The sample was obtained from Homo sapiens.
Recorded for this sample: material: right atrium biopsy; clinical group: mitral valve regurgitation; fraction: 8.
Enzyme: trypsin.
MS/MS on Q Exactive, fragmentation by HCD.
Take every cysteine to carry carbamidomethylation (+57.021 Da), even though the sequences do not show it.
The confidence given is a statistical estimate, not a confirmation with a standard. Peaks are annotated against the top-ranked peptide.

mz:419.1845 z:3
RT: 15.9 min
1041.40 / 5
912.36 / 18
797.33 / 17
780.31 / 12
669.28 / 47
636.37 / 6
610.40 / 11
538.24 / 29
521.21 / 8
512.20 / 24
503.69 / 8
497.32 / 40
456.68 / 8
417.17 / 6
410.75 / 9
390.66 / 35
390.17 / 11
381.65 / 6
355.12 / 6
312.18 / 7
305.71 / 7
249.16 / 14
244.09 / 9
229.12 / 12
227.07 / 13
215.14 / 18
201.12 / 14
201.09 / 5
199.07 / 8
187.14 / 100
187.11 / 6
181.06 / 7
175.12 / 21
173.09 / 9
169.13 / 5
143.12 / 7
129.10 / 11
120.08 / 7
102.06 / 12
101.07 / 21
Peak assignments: 101.07 [immonium Q], 102.06 [immonium E], 175.12 [y1], 187.14 [a2], 199.07 [int. N[-17.0265]E-CO], 215.14 [b2], 227.07 [int. N[-17.0265]E], 244.09 [int. DQ], 312.18 [y2], 390.17 [y6-H2O^2], 390.66 [y6-NH3^2], 456.68 [y7^2], 512.20 [y8-H2O^2], 521.21 [y8^2], 538.24 [y4], 669.28 [y5], 780.31 [y6-NH3], 797.33 [y6], 912.36 [y7], 1041.40 [y8]
Leading candidate: TLEDQMN[-17.0265]EHR, 75% or something unlisted, 25%